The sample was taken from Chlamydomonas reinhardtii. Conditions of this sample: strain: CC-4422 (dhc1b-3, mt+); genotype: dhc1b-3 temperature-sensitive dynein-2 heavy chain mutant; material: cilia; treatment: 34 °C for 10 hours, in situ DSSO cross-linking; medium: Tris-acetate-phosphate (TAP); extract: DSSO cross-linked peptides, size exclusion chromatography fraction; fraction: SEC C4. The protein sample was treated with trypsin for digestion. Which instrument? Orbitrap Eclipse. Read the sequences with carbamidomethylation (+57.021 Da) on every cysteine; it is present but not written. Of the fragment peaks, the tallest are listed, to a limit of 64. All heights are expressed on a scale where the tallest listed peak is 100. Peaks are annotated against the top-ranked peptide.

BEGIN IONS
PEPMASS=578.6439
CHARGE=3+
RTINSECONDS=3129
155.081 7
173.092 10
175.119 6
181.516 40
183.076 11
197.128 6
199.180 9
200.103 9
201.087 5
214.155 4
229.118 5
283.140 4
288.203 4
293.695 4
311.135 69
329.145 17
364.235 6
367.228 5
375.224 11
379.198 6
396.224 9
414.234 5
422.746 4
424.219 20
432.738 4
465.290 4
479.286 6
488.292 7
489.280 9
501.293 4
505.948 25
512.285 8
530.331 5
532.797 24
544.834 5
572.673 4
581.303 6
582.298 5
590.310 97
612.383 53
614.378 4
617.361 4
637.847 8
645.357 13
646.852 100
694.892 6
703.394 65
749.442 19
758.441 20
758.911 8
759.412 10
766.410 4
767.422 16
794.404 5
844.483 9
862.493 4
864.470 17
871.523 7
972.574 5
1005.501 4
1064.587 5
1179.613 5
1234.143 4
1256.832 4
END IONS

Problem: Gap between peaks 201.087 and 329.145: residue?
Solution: Gap 128.058: glutamine (Q), residue mass 128.059.

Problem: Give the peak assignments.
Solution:
| m/z | ion |
|---|---|
| 175.119 | y1 |
| 288.203 | y2 |
| 612.383 | y5 |
| 749.442 | y6 |
| 375.224 | y6 2+ |
| 864.470 | y7 |
| 432.738 | y7 2+ |
| 489.280 | y8 2+ |
| 1064.587 | y9 |
| 532.797 | y9 2+ |
| 1179.613 | y10 |
| 590.310 | y10 2+ |
| 646.852 | y11 2+ |
| 703.394 | y12 2+ |
| 767.422 | y13 2+ |
| 201.087 | b2 |
| 329.145 | b3 |
| 581.303 | y10-H2O 2+ |
| 637.847 | y11-H2O 2+ |
| 758.911 | y13-NH3 2+ |
| 183.076 | b2-H2O |
| 311.135 | b3-H2O |
| 424.219 | b4-H2O |
| 173.092 | a2 |
| 200.103 | AQ internal |
| 229.118 | LD internal |
| 759.412 | y13-NH3 2+ 13C |

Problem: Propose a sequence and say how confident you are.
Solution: EAQLLDSLDHPNIIR - near certain, 99%

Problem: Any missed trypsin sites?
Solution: None.